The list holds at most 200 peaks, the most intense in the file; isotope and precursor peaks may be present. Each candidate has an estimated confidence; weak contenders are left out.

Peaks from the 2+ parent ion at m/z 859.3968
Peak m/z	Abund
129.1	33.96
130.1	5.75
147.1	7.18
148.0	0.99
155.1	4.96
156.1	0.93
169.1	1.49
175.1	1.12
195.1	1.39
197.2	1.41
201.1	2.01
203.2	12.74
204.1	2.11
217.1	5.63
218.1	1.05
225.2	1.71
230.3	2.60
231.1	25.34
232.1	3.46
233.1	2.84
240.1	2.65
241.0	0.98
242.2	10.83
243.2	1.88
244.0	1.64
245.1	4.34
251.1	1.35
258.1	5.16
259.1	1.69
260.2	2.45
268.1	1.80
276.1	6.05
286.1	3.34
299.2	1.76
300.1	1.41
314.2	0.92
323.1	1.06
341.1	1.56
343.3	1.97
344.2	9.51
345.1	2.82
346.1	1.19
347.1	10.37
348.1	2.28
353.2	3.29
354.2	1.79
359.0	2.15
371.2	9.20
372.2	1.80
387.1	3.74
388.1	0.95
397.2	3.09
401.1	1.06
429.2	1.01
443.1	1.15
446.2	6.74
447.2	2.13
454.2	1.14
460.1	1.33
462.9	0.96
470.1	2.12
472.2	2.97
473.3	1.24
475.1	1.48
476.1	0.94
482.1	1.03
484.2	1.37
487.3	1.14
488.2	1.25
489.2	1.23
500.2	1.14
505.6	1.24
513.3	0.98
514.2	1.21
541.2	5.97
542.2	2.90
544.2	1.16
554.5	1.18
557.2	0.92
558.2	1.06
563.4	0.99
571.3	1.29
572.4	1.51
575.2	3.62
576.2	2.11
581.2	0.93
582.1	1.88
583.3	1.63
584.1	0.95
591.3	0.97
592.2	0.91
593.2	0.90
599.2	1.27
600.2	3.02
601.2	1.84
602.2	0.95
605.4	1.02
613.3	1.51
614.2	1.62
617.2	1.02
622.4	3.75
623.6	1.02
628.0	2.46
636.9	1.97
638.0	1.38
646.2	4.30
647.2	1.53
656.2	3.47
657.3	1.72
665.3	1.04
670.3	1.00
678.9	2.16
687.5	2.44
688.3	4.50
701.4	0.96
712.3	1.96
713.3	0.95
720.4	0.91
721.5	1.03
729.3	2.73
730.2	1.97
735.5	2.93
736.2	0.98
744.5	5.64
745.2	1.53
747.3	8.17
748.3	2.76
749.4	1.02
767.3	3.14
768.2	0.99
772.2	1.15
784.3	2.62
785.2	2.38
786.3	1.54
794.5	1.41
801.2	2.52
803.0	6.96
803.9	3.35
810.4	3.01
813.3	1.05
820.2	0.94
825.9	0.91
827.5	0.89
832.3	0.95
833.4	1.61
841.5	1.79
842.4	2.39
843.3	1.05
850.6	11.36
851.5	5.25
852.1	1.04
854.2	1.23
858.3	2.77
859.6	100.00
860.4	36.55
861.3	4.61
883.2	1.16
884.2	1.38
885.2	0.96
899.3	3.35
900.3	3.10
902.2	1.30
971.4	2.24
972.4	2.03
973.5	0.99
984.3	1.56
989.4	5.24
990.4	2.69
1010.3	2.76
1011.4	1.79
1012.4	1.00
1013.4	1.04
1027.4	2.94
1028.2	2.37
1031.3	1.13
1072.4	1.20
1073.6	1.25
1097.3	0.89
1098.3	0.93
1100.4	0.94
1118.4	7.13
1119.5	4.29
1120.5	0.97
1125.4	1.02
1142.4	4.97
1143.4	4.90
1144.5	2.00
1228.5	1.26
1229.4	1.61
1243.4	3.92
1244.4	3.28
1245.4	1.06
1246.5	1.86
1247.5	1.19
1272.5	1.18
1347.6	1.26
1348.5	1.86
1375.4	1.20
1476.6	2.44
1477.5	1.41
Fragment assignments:
- 129.1: y(1)-H2O
- 147.1: y(1)
- 203.2: a(2)
- 231.1: b(2)
- 242.2: y(2)-H2O
- 260.2: y(2)
- 344.2: b(3)
- 397.2: y(3)
- 475.1: b(4)
- 484.2: y(4)
- 541.2: y(5)
- 542.2: y(5) isotope
- 622.4: y(11)(2+)
- 656.2: y(6)
- 657.3: y(6) isotope
- 688.3: y(12)(2+)
- 735.5: y(13)-H2O(2+)
- 744.5: y(13)(2+)
- 784.3: y(7)
- 810.4: y(14)(2+)
- 850.6: precursor-H2O(2+)
- 899.3: y(8)
- 1027.4: y(9)
- 1028.2: y(9) isotope
- 1125.4: y(10)-NH3
- 1142.4: y(10)
- 1243.4: y(11)
- 1244.4: y(11) isotope
Top hit: VMIMTDQDQDGSHIK (prob. 0.99)
PTMs: none | Elemental formula: C70H116N20O26S2 | Theoretical neutral mass: 1716.7811 Da | Precursor mass error: -1.2 ppm | Explained intensity: 27% | Backbone bonds with an ion: 14 of 14 | Protein match: DNA topoisomerase 2 (Top2, P15348) | Position in protein: 516-530 | Taxon: Drosophila melanogaster | Observed mass: 1716.779 Da | Order taken from the database: none

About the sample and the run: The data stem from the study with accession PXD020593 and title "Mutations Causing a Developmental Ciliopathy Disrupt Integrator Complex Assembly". Organisms in this study: Drosophila melanogaster and Homo sapiens. Conditions of this sample: strain: S2. Digestion enzyme: trypsin. Measurements were performed with Orbitrap Fusion as the instrument. Fragments were measured at unit resolution, so match them within 0.5 m/z.